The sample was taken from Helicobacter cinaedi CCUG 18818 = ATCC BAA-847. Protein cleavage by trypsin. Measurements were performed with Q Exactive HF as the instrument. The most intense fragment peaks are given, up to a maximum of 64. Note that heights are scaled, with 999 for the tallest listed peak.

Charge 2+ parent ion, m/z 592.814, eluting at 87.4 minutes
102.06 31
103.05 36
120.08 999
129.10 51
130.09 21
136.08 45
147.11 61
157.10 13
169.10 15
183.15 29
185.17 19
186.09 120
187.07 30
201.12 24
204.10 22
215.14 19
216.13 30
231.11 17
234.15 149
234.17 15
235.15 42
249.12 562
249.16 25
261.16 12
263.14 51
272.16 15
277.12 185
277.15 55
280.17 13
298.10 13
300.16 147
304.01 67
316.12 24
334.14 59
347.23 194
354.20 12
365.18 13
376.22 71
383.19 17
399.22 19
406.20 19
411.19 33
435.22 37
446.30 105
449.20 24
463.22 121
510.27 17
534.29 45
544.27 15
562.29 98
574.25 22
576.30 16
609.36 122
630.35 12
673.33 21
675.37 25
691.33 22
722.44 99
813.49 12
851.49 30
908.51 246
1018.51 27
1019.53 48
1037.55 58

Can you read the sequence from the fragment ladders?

A precursor at m/z 592.814 with charge 2+ means a neutral mass of 1183.613 Da.

y-ion ladder, read starting at the C-terminus, from H2O plus a proton (19.018):
y1 147.11: +128.09 = K
y2 234.15: +87.04 = S
y3 347.23: +113.08 = L/I
y4 446.30: +99.07 = V
y5 609.36: +163.06 = Y
y6 722.44: +113.08 = L/I
y7 851.49: +129.05 = E
y8 908.51: +57.02 = G
y9 1037.55: +129.04 = E
The whole peptide (MH+) lies 147.07 above the last y ion, matching F

b series, N-terminal end first, starting from the mass of a proton (1.007):
b2 277.12: +276.11 = a mass that would fit E + F
b3 334.14: +57.02 = G

matched_peptide = FEGEIYVLSK; calculated_mass = 1183.612 Da. The mass differences alone cannot distinguish L from I.

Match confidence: 0.99
Matched peaks:
* 102.06 = E immonium
* 120.08 = F immonium
* 129.10 = y1-H2O+
* 130.09 = y1-NH3+
* 136.08 = Y immonium
* 147.11 = y1+
* 187.07 = EG internal
* 201.12 = LS internal
* 216.13 = y2-H2O+
* 234.15 = y2+
* 235.15 = YV-CO internal
* 249.12 = a2+
* 249.16 = IY-CO internal
* 263.14 = YV internal
* 277.12 = b2+
* 277.15 = IY internal
* 298.10 = EGE-H2O internal
* 300.16 = GEI internal
* 316.12 = EGE internal
* 334.14 = b3+
* 347.23 = y3+
* 376.22 = IYV internal
* 406.20 = EIY internal
* 446.30 = y4+
* 463.22 = GEIY internal
* 510.27 = y9-H2O++
* 609.36 = y5+
* 722.44 = y6+
* 851.49 = y7+
* 908.51 = y8+
* 1037.55 = y9+